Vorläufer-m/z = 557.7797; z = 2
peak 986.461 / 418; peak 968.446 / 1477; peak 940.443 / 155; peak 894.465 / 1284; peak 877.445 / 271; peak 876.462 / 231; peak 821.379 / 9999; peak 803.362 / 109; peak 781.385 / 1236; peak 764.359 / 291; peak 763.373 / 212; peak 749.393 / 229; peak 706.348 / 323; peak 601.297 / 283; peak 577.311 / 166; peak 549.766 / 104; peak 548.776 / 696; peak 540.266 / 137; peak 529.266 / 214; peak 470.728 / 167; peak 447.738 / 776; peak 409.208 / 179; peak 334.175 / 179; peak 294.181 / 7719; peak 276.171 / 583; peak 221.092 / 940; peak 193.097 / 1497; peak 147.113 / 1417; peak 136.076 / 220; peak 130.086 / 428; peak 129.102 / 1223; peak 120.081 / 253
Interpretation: GYLSREDFK (99%)
Measured neutral mass: 1113.545 Da; Order taken from the database: S4-R5
Ion assignments: 120.081 = imm F; 129.102 = y1-H2O; 130.086 = y1-NH3; 136.076 = imm Y; 147.113 = y1; 193.097 = a2; 221.092 = b2; 276.171 = y2-H2O; 294.181 = y2; 334.175 = b3; 409.208 = y3; 447.738 = y7 2+; 529.266 = y8 2+; 548.776 = parent-H2O 2+; 577.311 = b5; 706.348 = b6; 763.373 = y6-H2O; 764.359 = y6-NH3; 781.385 = y6; 803.362 = b7-H2O; 821.379 = b7; 876.462 = y7-H2O; 877.445 = y7-NH3; 894.465 = y7; 968.446 = b8

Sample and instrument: Sample details: run type: standard. Peptide fragmentation: HCD. Material: synthetic peptides.